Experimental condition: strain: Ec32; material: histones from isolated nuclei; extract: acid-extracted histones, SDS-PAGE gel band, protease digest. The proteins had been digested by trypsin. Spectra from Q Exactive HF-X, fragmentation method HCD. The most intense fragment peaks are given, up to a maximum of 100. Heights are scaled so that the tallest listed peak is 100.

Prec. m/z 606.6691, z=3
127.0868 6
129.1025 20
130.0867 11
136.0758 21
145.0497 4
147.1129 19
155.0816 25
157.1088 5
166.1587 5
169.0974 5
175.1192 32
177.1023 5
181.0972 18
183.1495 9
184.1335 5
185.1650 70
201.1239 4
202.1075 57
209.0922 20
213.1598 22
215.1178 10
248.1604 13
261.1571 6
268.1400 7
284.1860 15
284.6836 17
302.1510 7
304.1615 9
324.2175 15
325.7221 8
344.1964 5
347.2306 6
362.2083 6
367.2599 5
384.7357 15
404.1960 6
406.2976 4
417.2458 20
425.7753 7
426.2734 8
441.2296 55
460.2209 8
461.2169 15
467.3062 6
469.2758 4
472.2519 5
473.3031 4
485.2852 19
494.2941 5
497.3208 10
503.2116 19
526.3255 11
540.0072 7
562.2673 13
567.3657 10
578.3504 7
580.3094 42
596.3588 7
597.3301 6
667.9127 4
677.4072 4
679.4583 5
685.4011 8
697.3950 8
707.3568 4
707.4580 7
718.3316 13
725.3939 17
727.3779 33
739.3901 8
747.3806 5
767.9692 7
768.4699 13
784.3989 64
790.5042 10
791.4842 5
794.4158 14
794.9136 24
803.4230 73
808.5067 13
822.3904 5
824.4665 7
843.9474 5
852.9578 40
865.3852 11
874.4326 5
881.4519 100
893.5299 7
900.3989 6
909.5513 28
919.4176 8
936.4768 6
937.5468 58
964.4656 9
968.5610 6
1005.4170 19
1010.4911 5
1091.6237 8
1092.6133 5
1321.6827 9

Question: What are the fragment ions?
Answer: int(PG-CO) at 127.09, imm. Y at 136.08, int(PG) at 155.08, y1-H2O at 157.11, y1 at 175.12, a2 at 185.17, b2 at 213.16, int(PGF) at 302.15, y2 at 304.16, y3 at 417.25, y7++ at 441.23, b8++ at 469.28, b4 at 497.32, y4 at 580.31, a6 at 679.46, b6 at 707.46, y5 at 727.38, y12++ at 739.39, y6 at 784.40, b7-NH3 at 791.48, y13-H2O++ at 794.42, y13-NH3++ at 794.91, y13++ at 803.42, b7 at 808.51, y14-H2O++ at 843.95, y14++ at 852.96, y7 at 881.45, a8 at 909.55, b8 at 937.55, y8 at 1010.49, b10 at 1091.62, y11 at 1321.68

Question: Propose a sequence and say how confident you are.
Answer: IVQRPITEPGFYLER, firm